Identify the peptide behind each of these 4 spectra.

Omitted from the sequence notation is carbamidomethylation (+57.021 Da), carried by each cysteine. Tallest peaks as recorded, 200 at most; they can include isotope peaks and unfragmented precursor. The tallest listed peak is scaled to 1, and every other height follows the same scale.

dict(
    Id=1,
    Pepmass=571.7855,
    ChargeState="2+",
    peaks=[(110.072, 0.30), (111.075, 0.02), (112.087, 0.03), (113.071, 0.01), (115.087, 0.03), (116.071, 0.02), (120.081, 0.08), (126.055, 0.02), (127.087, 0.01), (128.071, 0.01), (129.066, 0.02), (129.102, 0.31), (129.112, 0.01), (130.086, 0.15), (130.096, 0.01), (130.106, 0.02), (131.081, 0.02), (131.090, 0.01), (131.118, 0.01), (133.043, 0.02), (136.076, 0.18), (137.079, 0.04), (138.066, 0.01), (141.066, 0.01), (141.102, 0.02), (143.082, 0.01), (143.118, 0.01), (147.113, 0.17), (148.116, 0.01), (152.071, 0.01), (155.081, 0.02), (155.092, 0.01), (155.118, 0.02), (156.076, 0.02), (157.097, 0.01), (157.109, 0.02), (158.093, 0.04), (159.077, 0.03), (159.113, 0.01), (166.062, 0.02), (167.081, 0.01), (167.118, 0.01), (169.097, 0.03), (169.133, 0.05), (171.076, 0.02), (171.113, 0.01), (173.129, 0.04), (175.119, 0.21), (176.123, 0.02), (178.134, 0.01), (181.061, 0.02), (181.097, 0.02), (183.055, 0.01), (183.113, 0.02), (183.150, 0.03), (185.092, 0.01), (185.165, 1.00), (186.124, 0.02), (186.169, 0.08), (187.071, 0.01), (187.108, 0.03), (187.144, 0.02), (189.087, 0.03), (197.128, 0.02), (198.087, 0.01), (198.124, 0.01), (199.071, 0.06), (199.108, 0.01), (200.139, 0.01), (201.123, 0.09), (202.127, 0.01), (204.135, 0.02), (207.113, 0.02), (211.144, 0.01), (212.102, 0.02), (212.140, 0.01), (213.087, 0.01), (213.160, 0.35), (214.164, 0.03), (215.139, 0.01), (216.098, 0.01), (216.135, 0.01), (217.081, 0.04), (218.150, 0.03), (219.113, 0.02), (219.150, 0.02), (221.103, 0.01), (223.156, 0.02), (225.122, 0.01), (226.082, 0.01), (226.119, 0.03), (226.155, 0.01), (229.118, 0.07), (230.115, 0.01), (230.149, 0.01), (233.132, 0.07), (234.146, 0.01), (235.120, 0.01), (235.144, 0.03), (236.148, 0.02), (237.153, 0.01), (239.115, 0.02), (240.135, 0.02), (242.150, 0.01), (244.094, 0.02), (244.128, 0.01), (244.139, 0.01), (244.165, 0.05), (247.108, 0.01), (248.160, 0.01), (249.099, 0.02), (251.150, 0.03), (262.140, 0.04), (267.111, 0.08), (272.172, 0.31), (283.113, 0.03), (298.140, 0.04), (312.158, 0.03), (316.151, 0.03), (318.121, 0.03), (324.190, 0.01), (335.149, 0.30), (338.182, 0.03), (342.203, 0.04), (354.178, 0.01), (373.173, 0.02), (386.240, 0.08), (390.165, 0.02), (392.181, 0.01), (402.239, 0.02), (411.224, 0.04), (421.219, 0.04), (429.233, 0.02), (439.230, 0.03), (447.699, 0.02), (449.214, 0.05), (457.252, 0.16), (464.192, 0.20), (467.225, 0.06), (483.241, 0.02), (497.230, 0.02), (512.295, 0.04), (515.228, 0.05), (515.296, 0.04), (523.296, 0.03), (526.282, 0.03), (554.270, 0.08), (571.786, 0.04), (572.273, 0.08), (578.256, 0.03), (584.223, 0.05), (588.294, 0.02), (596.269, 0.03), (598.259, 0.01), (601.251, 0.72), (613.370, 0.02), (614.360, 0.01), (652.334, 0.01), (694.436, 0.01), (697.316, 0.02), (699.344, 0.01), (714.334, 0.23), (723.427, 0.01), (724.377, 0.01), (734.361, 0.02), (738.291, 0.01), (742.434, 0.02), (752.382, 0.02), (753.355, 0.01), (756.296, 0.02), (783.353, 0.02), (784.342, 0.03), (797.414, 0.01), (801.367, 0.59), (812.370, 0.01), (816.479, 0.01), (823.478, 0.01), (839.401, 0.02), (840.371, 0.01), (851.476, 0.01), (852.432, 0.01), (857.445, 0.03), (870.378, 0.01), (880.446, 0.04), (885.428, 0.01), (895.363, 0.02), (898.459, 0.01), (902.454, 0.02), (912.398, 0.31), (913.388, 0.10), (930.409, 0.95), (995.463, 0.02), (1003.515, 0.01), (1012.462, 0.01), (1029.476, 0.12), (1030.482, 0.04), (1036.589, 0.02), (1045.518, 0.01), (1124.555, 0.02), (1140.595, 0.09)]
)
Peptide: LVESLHECR
Confidence in the match: near certain, 99%
Precursor error: +1.3 ppm
Explained intensity: 62%
Bond coverage: 8 of 8
Ions assigned:
  185.165 a2
  930.409 y7
  601.251 y4
  801.367 y6
  213.160 b2
  912.398 y7-H2O
  335.149 y2
  110.072 H immonium
  714.334 y5
  175.119 y1
  464.192 y3
  1029.476 y8
  913.388 y7-NH3
  201.123 int. SL
  267.111 int. HE
  186.169 a2 M+1
  229.118 int. VE
  467.225 int. ESLH
  199.071 int. ES-H2O
  584.223 y4-NH3
  571.786 precursor^2
  173.129 int. SL-CO
  342.203 b3
  158.093 y1-NH3
  298.140 int. VES-H2O
  1030.482 y8 M+1
  411.224 b4-H2O
  217.081 int. ES
  251.150 int. LH
  112.087 R-NH3 immonium
  189.087 int. ES-CO
  316.151 int. VES
  214.164 b2 M+1
  784.342 y6-NH3
  318.121 y2-NH3
  338.182 int. SLH
  183.113 int. SL-H2O
  429.233 b4
  133.043 C(cam) immonium
  157.109 y1-H2O
  223.156 int. LH-CO
  249.099 int. HE-H2O
  176.123 y1 M+1
  239.115 int. HE-CO
  783.353 y6-H2O
  111.075 H immonium M+1
  324.190 b3-H2O
  392.181 y6-H2O^2
  129.112 R immonium
  202.127 int. SL M+1

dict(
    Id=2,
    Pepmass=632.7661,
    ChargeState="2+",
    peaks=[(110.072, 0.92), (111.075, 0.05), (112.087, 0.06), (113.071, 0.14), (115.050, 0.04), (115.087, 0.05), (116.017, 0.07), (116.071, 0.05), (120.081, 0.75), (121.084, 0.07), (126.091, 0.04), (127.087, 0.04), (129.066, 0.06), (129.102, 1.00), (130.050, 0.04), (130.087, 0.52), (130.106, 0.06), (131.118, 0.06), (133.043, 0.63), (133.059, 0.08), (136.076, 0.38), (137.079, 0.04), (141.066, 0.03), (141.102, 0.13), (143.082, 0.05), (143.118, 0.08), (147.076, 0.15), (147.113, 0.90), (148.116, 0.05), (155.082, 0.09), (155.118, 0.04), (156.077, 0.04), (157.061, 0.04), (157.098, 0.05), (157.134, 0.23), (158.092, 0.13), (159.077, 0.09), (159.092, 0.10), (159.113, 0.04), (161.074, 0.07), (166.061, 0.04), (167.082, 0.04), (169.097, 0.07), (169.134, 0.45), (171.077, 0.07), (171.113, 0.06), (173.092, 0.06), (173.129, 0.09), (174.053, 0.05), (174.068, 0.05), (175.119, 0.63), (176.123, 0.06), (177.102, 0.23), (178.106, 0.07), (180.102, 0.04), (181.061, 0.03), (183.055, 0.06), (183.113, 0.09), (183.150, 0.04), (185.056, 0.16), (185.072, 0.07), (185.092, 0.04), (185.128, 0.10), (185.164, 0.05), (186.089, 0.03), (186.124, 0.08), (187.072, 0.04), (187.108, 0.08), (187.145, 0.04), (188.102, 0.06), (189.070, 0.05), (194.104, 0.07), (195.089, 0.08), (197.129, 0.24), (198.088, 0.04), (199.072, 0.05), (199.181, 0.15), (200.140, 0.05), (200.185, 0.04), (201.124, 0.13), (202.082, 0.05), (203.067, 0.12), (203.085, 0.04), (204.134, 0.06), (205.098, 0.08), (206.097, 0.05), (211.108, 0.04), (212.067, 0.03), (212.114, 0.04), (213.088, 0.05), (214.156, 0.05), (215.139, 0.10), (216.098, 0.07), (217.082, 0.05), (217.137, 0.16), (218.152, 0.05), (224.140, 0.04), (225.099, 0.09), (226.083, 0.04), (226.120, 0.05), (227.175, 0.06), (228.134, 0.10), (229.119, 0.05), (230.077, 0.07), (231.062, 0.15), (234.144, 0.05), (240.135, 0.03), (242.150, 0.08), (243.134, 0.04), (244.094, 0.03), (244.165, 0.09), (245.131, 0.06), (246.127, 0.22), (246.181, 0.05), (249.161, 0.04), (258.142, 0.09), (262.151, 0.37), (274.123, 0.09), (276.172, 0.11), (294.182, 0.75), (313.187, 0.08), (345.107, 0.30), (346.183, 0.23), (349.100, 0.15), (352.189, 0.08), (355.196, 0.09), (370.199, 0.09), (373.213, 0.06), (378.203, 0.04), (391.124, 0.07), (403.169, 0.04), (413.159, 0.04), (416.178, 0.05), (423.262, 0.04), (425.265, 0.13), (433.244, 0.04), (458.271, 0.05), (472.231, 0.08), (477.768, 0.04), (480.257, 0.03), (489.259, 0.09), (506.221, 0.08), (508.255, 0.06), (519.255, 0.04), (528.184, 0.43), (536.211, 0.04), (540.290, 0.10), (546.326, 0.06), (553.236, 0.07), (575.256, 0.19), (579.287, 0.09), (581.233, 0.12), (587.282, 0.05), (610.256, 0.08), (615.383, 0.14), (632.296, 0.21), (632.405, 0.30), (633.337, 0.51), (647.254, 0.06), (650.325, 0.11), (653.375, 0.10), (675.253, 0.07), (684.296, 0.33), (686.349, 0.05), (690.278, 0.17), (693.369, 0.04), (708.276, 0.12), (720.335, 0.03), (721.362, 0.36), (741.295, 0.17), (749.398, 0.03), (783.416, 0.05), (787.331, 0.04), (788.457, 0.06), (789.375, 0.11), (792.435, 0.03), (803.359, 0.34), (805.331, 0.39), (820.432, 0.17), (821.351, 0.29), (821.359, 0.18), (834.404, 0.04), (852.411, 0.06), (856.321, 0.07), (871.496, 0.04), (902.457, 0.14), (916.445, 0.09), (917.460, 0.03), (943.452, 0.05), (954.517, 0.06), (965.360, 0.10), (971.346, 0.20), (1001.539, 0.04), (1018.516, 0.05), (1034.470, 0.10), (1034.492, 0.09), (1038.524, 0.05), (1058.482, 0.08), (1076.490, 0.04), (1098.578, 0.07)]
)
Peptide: DDGGVHGW[+31.9898]DFK
Confidence in the match: very likely, 90%
Precursor error: +1.6 ppm
Explained intensity: 32%
Bond coverage: 8 of 10
From protein: Dolichol-phosphate mannosyltransferase subunit 1 (LOC118277127, A0A2H1V4Q7)
Taxon: Spodoptera frugiperda
Ions assigned:
  129.102 y1-H2O
  110.072 H immonium
  147.113 y1
  120.081 F immonium
  294.182 y2
  130.087 y1-NH3
  528.184 int. HGW[+31.9898]D
  684.296 y5
  345.107 b4
  971.346 b9
  575.256 y10^2
  821.359 y6
  231.062 b2
  581.233 b6
  203.067 a2
  276.172 y2-H2O
  159.092 W immonium
  1034.470 y9
  610.256 y4-NH3
  391.124 int. GW[+31.9898]D
  553.236 a6
  856.321 b8
  121.084 F immonium M+1
  230.077 int. DGG
  130.106 y1-H2O M+1
  148.116 y1 M+1
  111.075 H immonium M+1
  413.159 int. HGW[+31.9898]

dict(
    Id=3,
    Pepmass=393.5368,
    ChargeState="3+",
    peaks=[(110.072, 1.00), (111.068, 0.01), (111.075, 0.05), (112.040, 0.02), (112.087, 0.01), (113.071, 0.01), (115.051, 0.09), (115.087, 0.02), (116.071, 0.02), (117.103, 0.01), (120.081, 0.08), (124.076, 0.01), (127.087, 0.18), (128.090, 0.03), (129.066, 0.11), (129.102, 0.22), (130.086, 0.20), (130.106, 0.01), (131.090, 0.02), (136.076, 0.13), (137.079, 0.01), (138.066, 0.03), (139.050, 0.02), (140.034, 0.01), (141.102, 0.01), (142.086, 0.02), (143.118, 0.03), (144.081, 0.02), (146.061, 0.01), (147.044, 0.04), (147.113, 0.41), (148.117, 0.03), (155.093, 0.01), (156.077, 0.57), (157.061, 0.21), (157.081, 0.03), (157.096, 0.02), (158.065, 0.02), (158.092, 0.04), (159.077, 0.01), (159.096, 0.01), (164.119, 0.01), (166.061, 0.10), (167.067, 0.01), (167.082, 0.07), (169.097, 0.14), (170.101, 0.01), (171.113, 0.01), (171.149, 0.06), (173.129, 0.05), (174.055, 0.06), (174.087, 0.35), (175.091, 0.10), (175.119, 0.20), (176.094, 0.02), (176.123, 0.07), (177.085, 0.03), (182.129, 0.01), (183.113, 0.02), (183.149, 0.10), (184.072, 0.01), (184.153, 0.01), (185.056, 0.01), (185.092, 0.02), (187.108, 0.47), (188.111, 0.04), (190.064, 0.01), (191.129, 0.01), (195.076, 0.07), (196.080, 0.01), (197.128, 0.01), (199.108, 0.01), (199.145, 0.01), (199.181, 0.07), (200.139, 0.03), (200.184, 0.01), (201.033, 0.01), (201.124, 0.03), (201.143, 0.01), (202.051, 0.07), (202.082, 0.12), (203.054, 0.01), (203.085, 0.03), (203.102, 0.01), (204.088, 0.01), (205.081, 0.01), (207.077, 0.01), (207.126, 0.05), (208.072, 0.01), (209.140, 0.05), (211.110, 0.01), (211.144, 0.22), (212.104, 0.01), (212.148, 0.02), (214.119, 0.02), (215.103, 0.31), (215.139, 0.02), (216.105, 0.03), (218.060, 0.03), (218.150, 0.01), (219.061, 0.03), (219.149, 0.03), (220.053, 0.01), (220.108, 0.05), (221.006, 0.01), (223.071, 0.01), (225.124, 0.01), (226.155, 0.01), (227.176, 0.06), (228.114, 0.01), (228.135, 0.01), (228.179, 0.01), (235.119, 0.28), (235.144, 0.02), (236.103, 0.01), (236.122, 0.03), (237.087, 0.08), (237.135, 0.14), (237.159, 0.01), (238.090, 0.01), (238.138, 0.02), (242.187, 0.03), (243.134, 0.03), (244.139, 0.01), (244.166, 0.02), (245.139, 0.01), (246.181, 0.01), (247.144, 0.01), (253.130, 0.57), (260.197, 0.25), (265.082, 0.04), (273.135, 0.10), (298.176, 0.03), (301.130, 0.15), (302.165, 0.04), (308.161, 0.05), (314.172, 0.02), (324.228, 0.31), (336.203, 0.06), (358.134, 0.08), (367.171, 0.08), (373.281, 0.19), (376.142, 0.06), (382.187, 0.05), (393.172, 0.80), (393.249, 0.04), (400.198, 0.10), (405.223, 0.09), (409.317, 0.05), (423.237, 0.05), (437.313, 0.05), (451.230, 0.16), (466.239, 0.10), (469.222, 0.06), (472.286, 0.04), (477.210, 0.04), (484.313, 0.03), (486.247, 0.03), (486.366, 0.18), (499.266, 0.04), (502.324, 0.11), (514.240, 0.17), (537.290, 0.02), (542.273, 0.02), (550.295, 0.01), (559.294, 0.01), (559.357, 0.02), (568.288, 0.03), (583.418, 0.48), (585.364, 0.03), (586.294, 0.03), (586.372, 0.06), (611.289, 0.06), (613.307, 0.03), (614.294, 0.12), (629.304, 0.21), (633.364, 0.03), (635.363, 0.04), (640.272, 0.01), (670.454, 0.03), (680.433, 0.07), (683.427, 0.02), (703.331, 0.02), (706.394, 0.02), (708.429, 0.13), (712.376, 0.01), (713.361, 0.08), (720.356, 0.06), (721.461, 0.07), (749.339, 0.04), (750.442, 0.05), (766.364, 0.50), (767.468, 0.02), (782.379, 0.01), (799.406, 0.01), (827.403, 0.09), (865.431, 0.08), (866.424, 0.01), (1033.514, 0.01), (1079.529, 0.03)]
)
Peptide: VDVVHYVNPH
Confidence in the match: near certain, 99%
Precursor error: +0.5 ppm
Explained intensity: 35%
Bond coverage: 9 of 9
Ions assigned:
  110.072 H immonium
  156.077 y1
  253.130 y2
  766.364 y6
  187.108 a2
  215.103 b2
  235.119 y2-H2O
  629.304 y5
  514.240 int. HYVN
  451.230 int. DVVH
  136.076 Y immonium
  466.239 y4
  400.198 int. VHY
  865.431 y7
  367.171 y3
  713.361 b6
  336.203 int. VVH
  111.075 H immonium M+1
  749.339 y6-NH3
  188.111 a2 M+1
  499.266 int. VVHY
  1079.529 y9
  157.081 y1 M+1
  236.122 y2-H2O M+1
  138.066 y1-H2O
  216.105 b2 M+1
  314.172 b3
  550.295 b5
  137.079 Y immonium M+1

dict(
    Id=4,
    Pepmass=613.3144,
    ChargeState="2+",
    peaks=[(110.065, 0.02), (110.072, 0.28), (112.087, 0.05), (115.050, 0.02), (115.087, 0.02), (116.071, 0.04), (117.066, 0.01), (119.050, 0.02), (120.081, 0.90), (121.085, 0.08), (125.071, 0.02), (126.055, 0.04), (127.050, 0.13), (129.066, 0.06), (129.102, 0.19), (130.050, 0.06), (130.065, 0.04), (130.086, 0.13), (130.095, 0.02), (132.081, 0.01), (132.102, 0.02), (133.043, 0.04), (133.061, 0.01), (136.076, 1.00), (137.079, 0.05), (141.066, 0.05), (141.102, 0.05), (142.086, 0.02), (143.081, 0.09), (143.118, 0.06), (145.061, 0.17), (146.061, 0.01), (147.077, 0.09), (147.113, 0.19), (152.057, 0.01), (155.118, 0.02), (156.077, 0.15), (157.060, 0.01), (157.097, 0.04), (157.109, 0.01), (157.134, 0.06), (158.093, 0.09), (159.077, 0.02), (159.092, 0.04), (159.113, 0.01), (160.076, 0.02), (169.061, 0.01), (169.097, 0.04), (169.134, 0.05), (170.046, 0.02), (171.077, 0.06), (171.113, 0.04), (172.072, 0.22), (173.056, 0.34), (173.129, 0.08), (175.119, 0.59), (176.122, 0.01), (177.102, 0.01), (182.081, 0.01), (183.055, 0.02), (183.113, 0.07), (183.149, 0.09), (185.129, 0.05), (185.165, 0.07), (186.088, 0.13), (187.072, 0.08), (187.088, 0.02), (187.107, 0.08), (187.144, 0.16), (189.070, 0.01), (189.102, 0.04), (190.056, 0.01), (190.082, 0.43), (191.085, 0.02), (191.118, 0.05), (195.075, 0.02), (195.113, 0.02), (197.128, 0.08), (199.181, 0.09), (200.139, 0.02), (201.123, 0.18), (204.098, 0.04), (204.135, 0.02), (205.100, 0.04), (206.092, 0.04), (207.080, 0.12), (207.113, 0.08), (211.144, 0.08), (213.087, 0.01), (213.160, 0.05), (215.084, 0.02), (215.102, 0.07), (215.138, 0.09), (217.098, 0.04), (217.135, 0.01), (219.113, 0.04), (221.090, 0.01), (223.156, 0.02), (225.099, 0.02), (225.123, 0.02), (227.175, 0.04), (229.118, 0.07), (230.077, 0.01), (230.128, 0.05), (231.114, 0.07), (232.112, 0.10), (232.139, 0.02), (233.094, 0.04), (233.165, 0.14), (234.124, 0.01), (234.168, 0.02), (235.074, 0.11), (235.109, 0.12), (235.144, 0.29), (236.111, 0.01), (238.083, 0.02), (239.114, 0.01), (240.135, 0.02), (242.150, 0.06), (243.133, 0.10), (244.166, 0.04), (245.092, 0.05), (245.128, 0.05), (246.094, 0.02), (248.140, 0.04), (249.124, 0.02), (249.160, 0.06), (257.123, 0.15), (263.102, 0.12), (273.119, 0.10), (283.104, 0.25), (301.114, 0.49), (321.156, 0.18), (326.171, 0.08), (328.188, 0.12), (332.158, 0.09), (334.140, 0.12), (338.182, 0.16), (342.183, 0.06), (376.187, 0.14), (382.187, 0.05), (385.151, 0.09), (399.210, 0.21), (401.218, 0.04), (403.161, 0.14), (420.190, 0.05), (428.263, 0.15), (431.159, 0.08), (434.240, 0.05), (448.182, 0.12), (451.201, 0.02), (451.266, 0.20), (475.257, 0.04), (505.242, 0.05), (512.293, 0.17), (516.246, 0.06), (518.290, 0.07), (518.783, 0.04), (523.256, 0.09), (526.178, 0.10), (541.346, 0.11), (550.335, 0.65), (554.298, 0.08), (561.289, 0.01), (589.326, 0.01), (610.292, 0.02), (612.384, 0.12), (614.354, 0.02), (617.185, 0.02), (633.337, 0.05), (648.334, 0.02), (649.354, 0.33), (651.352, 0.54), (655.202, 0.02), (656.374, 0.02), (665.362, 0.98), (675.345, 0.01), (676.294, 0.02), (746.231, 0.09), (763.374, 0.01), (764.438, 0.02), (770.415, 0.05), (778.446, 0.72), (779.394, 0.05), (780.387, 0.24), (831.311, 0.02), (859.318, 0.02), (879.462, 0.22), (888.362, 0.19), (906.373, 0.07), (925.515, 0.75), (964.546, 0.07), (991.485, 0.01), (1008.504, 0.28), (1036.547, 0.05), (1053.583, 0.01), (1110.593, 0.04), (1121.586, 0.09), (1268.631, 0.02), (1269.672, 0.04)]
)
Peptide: N[+0.9840]GQFIDVIYR
Confidence in the match: near certain, 98%
Precursor error: +0.3 ppm
Explained intensity: 46%
Bond coverage: 9 of 9
Ions assigned:
  136.076 Y immonium
  665.362 y5
  120.081 F immonium
  925.515 y7
  778.446 y6
  550.335 y4
  175.119 y1
  301.114 b3
  173.056 b2
  283.104 b3-H2O
  451.266 y3
  201.123 int. ID-CO
  321.156 y2-NH3
  145.061 a2
  338.182 y2
  376.187 int. FID
  186.088 int. GQ
  448.182 b4
  328.188 int. IDV
  273.119 a3
  158.093 y1-NH3
  121.085 F immonium M+1
  431.159 b4-NH3
  187.107 int. DV-CO
  518.290 y8-H2O^2
  185.165 int. VI-CO
  215.102 int. DV
  229.118 int. ID
  434.240 y3-NH3
  213.160 int. VI
  112.087 R-NH3 immonium
  137.079 Y immonium M+1
  420.190 a4
  1036.547 y8-NH3
  475.257 int. FIDV
  1110.593 y9
  648.334 y5-NH3
  676.294 b6
  157.109 y1-H2O
  176.122 y1 M+1

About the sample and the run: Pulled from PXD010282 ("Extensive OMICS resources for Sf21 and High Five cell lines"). Species in the dataset: Spodoptera frugiperda and Trichoplusia ni. The protease used was trypsin. Peaks come from MaxQuant's processed lists, in which most multiply charged fragments are given as 1+.